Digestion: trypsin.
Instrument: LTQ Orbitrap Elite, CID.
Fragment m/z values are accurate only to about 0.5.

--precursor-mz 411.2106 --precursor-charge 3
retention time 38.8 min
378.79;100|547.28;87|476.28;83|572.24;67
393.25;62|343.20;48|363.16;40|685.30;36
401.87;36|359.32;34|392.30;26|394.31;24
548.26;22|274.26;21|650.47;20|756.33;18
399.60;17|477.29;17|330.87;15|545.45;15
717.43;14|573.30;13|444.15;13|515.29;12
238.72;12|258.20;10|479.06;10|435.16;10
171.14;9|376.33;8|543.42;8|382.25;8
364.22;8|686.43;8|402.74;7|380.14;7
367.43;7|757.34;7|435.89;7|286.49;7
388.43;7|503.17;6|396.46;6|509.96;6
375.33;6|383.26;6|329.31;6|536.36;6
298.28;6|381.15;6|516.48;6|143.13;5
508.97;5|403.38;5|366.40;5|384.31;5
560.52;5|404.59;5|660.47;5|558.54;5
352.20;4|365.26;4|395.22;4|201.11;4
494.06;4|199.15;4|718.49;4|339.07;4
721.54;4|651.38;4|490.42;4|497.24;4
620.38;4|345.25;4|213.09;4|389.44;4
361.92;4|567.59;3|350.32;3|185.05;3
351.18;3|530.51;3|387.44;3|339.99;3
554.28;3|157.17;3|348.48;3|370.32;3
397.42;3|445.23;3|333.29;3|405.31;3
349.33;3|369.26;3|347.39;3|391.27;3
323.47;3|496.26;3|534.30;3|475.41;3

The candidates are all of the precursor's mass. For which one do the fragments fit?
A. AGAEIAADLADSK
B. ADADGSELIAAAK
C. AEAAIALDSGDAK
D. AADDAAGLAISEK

D = AADDAAGLAISEK. The matched b and y ions number 4 for A, 2 for B, 8 for C and 18 for D.

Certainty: confident, 99%
Fragment annotation: 143.13 is b2, 238.72 is y4++, 258.20 is b3 or b6++, 274.26 is y5++, 330.87 is y6++, 343.20 is b8++, 359.32 is y7++, 363.16 is y3, 364.22 is y3 isotope, 378.79 is b9++, 435.16 is b10++, 444.15 is b5, 445.23 is b5 isotope, 476.28 is y4, 477.29 is y4 isotope, 515.29 is b6, 516.48 is b6 isotope, 543.42 is b12++, 545.45 is y11++, 547.28 is y5, 548.26 is y5 isotope, 572.24 is b7, 573.30 is b7 isotope, 660.47 is y6, 685.30 is b8, 686.43 is b8 isotope, 717.43 is y7, 718.49 is y7 isotope, 756.33 is b9, 757.34 is b9 isotope